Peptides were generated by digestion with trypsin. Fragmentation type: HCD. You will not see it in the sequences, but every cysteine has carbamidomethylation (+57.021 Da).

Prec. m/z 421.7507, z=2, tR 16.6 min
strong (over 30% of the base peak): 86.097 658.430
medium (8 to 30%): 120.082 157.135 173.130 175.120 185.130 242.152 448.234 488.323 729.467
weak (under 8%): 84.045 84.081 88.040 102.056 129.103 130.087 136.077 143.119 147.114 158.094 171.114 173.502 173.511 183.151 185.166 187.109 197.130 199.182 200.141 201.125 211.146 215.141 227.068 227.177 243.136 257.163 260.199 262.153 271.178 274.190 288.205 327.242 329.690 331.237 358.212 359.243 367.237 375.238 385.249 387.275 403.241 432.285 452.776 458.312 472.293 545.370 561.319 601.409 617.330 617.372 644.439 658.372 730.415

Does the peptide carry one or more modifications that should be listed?
No, nothing to report.

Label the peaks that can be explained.
175.12	y1
262.15	y2
448.23	y3
561.32	y4
658.37	y5
329.69	y5^2+
185.13	b2
158.09	y1-17
157.14	a2
183.15	internal PL-28
211.15	internal PL
86.10	imm L/I

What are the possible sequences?
1) LAPLWSR | very strong, 98%
Apparently also in the isolation window: LAGLLTVR, 2+, precursor 421.78. Ions: b3 242.15, y2 274.19, y3 375.24, y4 488.32, y5 601.41, y6 658.43, y7 729.47